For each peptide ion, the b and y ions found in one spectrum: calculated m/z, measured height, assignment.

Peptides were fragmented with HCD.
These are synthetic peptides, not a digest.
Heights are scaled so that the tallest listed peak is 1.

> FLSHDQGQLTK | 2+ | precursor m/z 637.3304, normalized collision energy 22
Peak: 147.113 / 0.070 [y1]
Peak: 248.160 / 0.090 [y2]
Peak: 261.160 / 0.110 [b2]
Peak: 348.192 / 0.020 [b3]
Peak: 361.245 / 0.070 [y3]
Peak: 463.738 / 0.230 [y8++]
Peak: 485.251 / 0.060 [b4]
Peak: 507.254 / 1.000 [y9++]
Peak: 546.325 / 0.060 [y5]
Peak: 563.796 / 0.180 [y10++]
Peak: 600.278 / 0.160 [b5]
Peak: 674.383 / 0.120 [y6]
Peak: 728.336 / 0.050 [b6]
Peak: 789.410 / 0.170 [y7]
Peak: 913.416 / 0.090 [b8]
Peak: 926.469 / 0.090 [y8]
Peak: 1013.501 / 0.310 [y9]
Peak: 1026.500 / 0.130 [b9]
Peak: 1127.548 / 0.080 [b10]

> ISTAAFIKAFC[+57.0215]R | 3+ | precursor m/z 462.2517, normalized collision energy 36
Peak: 175.119 / 0.130 [y1]
Peak: 201.123 / 0.090 [b2]
Peak: 335.150 / 0.060 [y2]
Peak: 341.179 / 0.120 [y5++]
Peak: 397.721 / 0.060 [y6++]
Peak: 471.255 / 0.090 [y7++]
Peak: 482.218 / 0.210 [y3]
Peak: 506.773 / 0.110 [y8++]
Peak: 542.292 / 0.090 [y9++]
Peak: 553.255 / 0.670 [y4]
Peak: 592.816 / 0.050 [y10++]
Peak: 636.332 / 0.070 [y11++]
Peak: 681.350 / 1.000 [y5]
Peak: 794.434 / 0.610 [y6]
Peak: 941.503 / 0.470 [y7]
Peak: 1012.540 / 0.280 [y8]
Peak: 1083.577 / 0.140 [y9]

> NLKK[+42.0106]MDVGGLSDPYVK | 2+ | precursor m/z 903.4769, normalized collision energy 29
Peak: 147.113 / 0.070 [y1]
Peak: 228.134 / 0.140 [b2]
Peak: 246.181 / 0.130 [y2]
Peak: 356.229 / 0.050 [b3]
Peak: 506.297 / 1.000 [y4]
Peak: 526.335 / 0.320 [b4]
Peak: 657.375 / 0.060 [b5]
Peak: 708.356 / 0.040 [y6]
Peak: 772.402 / 0.140 [b6]
Peak: 789.913 / 0.160 [y14++]
Peak: 846.455 / 0.040 [y15++]
Peak: 871.471 / 0.140 [b7]
Peak: 935.483 / 0.270 [y9]
Peak: 1034.552 / 0.130 [y10]
Peak: 1149.579 / 0.190 [y11]
Peak: 1280.619 / 0.270 [y12]
Peak: 1300.657 / 0.250 [b12]
Peak: 1450.725 / 0.230 [y13]
Peak: 1578.820 / 0.050 [y14]

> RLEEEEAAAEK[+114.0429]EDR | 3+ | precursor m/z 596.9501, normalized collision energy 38
Peak: 175.119 / 0.270 [y1]
Peak: 270.192 / 0.060 [b2]
Peak: 290.146 / 0.180 [y2]
Peak: 329.164 / 0.020 [b5++]
Peak: 331.167 / 0.040 [y4++]
Peak: 393.685 / 0.040 [b6++]
Peak: 395.688 / 0.030 [y5++]
Peak: 399.235 / 0.120 [b3]
Peak: 419.188 / 0.230 [y3]
Peak: 429.204 / 0.040 [b7++]
Peak: 431.207 / 0.060 [y6++]
Peak: 466.725 / 0.020 [y7++]
Peak: 528.278 / 0.300 [b4]
Peak: 657.320 / 0.620 [b5]
Peak: 661.326 / 0.410 [y4]
Peak: 786.363 / 1.000 [b6]
Peak: 790.369 / 0.460 [y5]
Peak: 857.400 / 0.550 [b7]
Peak: 861.406 / 0.640 [y6]
Peak: 928.437 / 0.260 [b8]
Peak: 932.443 / 0.350 [y7]
Peak: 999.474 / 0.080 [b9]
Peak: 1003.480 / 0.130 [y8]
Peak: 1128.517 / 0.040 [b10]
Peak: 1132.523 / 0.020 [y9]

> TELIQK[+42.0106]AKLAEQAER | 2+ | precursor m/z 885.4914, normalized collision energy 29
Peak: 175.119 / 0.220 [y1]
Peak: 231.098 / 0.850 [b2]
Peak: 304.162 / 0.030 [y2]
Peak: 344.182 / 1.000 [b3]
Peak: 375.199 / 0.100 [y3]
Peak: 457.266 / 0.240 [b4]
Peak: 503.257 / 0.200 [y4]
Peak: 585.324 / 0.120 [b5]
Peak: 593.333 / 0.140 [y10++]
Peak: 632.300 / 0.210 [y5]
Peak: 657.362 / 0.270 [y11++]
Peak: 698.396 / 0.020 [b12++]
Peak: 703.337 / 0.530 [y6]
Peak: 713.904 / 0.410 [y12++]
Peak: 755.430 / 0.110 [b6]
Peak: 770.446 / 0.480 [y13++]
Peak: 816.421 / 0.600 [y7]
Peak: 826.467 / 0.110 [b7]
Peak: 834.968 / 0.060 [y14++]
Peak: 944.516 / 0.540 [y8]
Peak: 1015.553 / 0.890 [y9]
Peak: 1067.646 / 0.110 [b9]
Peak: 1138.683 / 0.030 [b10]
Peak: 1185.659 / 0.600 [y10]
Peak: 1313.717 / 0.530 [y11]
Peak: 1426.801 / 0.130 [y12]
Peak: 1595.864 / 0.020 [b14]

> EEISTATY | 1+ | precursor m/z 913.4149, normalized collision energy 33
Peak: 182.081 / 0.090 [y1]
Peak: 259.092 / 1.000 [b2]
Peak: 283.129 / 0.350 [y2]
Peak: 354.166 / 0.350 [y3]
Peak: 372.177 / 0.260 [b3]
Peak: 455.214 / 0.020 [y4]
Peak: 459.209 / 0.060 [b4]
Peak: 542.246 / 0.130 [y5]
Peak: 560.256 / 0.020 [b5]
Peak: 631.293 / 0.030 [b6]
Peak: 732.341 / 0.020 [b7]

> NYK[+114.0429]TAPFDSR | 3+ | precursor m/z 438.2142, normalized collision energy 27
Peak: 175.119 / 0.040 [y1]
Peak: 262.151 / 0.490 [y2]
Peak: 278.114 / 0.060 [b2]
Peak: 311.153 / 0.790 [y5++]
Peak: 346.672 / 0.030 [y6++]
Peak: 377.178 / 0.280 [y3]
Peak: 395.198 / 0.010 [b6++]
Peak: 518.265 / 0.050 [y8++]
Peak: 520.251 / 0.050 [b3]
Peak: 524.246 / 0.460 [y4]
Peak: 526.246 / 0.010 [b8++]
Peak: 621.299 / 1.000 [y5]
Peak: 692.336 / 0.200 [y6]
Peak: 793.384 / 0.070 [y7]

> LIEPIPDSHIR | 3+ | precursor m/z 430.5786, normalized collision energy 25
Peak: 175.119 / 0.040 [y1]
Peak: 227.175 / 0.380 [b2]
Peak: 256.651 / 0.060 [y4++]
Peak: 288.203 / 0.030 [y2]
Peak: 356.218 / 0.060 [b3]
Peak: 362.690 / 1.000 [y6++]
Peak: 419.233 / 0.080 [y7++]
Peak: 425.262 / 0.020 [y3]
Peak: 453.271 / 0.010 [b4]
Peak: 467.759 / 0.160 [y8++]
Peak: 512.294 / 0.120 [y4]
Peak: 532.280 / 0.050 [y9++]
Peak: 627.321 / 0.050 [y5]
Peak: 724.374 / 0.720 [y6]
Peak: 837.458 / 0.030 [y7]
Peak: 934.510 / 0.030 [y8]

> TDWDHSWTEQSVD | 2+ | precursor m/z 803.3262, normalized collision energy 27
Peak: 134.045 / 0.096 [y1]
Peak: 217.082 / 0.308 [b2]
Peak: 233.113 / 0.789 [y2]
Peak: 320.145 / 0.212 [y3]
Peak: 448.204 / 0.192 [y4]
Peak: 579.728 / 0.308 [b9++]
Peak: 643.757 / 0.423 [b10++]
Peak: 655.247 / 0.289 [b5]
Peak: 687.273 / 0.904 [b11++]
Peak: 742.279 / 0.461 [b6]
Peak: 928.358 / 0.673 [b7]
Peak: 1029.406 / 0.635 [b8]
Peak: 1158.449 / 1.000 [b9]
Peak: 1286.507 / 0.635 [b10]
Peak: 1373.539 / 0.500 [b11]

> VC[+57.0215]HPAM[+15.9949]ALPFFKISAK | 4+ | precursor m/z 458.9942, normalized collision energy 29
Peak: 147.113 / 0.200 [y1]
Peak: 218.150 / 0.030 [y2]
Peak: 260.106 / 0.020 [b2]
Peak: 283.131 / 0.090 [b5++]
Peak: 305.182 / 0.120 [y3]
Peak: 313.188 / 0.020 [y8+++]
Peak: 347.218 / 0.040 [y6++]
Peak: 356.649 / 0.170 [b6++]
Peak: 392.167 / 0.160 [b7++]
Peak: 397.165 / 0.200 [b3]
Peak: 418.266 / 0.190 [y4]
Peak: 420.753 / 0.050 [y7++]
Peak: 448.710 / 0.080 [b8++]
Peak: 469.279 / 1.000 [y8++]
Peak: 479.604 / 0.260 [y13+++]
Peak: 497.236 / 0.050 [b9++]
Peak: 525.290 / 0.070 [y14+++]
Peak: 525.821 / 0.080 [y9++]
Peak: 546.361 / 0.180 [y5]
Peak: 561.340 / 0.050 [y10++]
Peak: 565.255 / 0.060 [b5]
Peak: 578.634 / 0.390 [y15+++]
Peak: 634.857 / 0.070 [y11++]
Peak: 670.376 / 0.050 [y12++]
Peak: 693.429 / 0.290 [y6]
Peak: 712.291 / 0.050 [b6]
Peak: 718.902 / 0.230 [y13++]
Peak: 783.328 / 0.220 [b7]
Peak: 840.498 / 0.180 [y7]
Peak: 896.412 / 0.100 [b8]
Peak: 937.551 / 0.860 [y8]
Peak: 1050.635 / 0.030 [y9]
Peak: 1121.672 / 0.020 [y10]

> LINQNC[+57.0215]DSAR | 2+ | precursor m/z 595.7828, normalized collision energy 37
Peak: 175.119 / 0.170 [y1]
Peak: 227.175 / 0.190 [b2]
Peak: 246.156 / 0.070 [y2]
Peak: 333.188 / 0.460 [y3]
Peak: 341.218 / 0.040 [b3]
Peak: 448.215 / 0.120 [y4]
Peak: 482.699 / 0.010 [y8++]
Peak: 608.246 / 0.240 [y5]
Peak: 722.289 / 0.390 [y6]
Peak: 850.347 / 0.210 [y7]
Peak: 964.390 / 1.000 [y8]
Peak: 1077.474 / 0.090 [y9]

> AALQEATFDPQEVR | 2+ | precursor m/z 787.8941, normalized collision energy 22
Peak: 143.081 / 0.040 [b2]
Peak: 175.119 / 0.160 [y1]
Peak: 256.166 / 0.210 [b3]
Peak: 274.187 / 0.150 [y2]
Peak: 384.224 / 0.280 [b4]
Peak: 403.230 / 0.070 [y3]
Peak: 496.246 / 0.060 [y8++]
Peak: 513.267 / 0.420 [b5]
Peak: 531.289 / 0.030 [y4]
Peak: 584.304 / 0.350 [b6]
Peak: 628.341 / 1.000 [y5]
Peak: 660.315 / 0.400 [y11++]
Peak: 685.352 / 0.220 [b7]
Peak: 716.857 / 0.340 [y12++]
Peak: 743.368 / 0.870 [y6]
Peak: 752.376 / 0.020 [y13++]
Peak: 832.420 / 0.180 [b8]
Peak: 890.437 / 0.680 [y7]
Peak: 947.447 / 0.220 [b9]
Peak: 991.484 / 0.910 [y8]
Peak: 1044.500 / 0.060 [b10]
Peak: 1062.521 / 0.800 [y9]
Peak: 1172.558 / 0.020 [b11]
Peak: 1191.564 / 0.650 [y10]
Peak: 1301.601 / 0.050 [b12]
Peak: 1319.623 / 0.130 [y11]
Peak: 1400.669 / 0.050 [b13]
Peak: 1432.707 / 0.010 [y12]

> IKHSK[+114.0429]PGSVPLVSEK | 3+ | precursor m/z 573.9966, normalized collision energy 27
Peak: 147.113 / 0.060 [y1]
Peak: 242.186 / 0.080 [b2]
Peak: 276.155 / 0.010 [y2]
Peak: 336.700 / 0.410 [y6++]
Peak: 354.711 / 0.140 [b5++]
Peak: 363.187 / 0.070 [y3]
Peak: 379.245 / 0.040 [b3]
Peak: 386.234 / 0.020 [y7++]
Peak: 403.238 / 0.030 [b6++]
Peak: 431.748 / 0.070 [b7++]
Peak: 462.256 / 0.060 [y4]
Peak: 475.264 / 0.110 [b8++]
Peak: 506.787 / 0.380 [y10++]
Peak: 524.799 / 0.430 [b9++]
Peak: 573.325 / 0.080 [b10++]
Peak: 575.340 / 0.050 [y5]
Peak: 627.856 / 0.060 [y11++]
Peak: 629.867 / 0.030 [b11++]
Peak: 671.372 / 0.010 [y12++]
Peak: 672.393 / 1.000 [y6]
Peak: 679.401 / 0.040 [b12++]
Peak: 708.415 / 0.210 [b5]
Peak: 739.902 / 0.240 [y13++]
Peak: 771.461 / 0.050 [y7]
Peak: 787.438 / 0.020 [b14++]
Peak: 858.493 / 0.070 [y8]
Peak: 915.515 / 0.090 [y9]
Peak: 949.521 / 0.030 [b8]
Peak: 1012.567 / 0.260 [y10]
Peak: 1048.590 / 0.130 [b9]

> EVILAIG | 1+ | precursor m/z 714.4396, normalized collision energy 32
Peak: 189.123 / 0.190 [y2]
Peak: 229.118 / 0.920 [b2]
Peak: 342.202 / 1.000 [b3]
Peak: 455.286 / 0.510 [b4]
Peak: 526.324 / 0.570 [b5]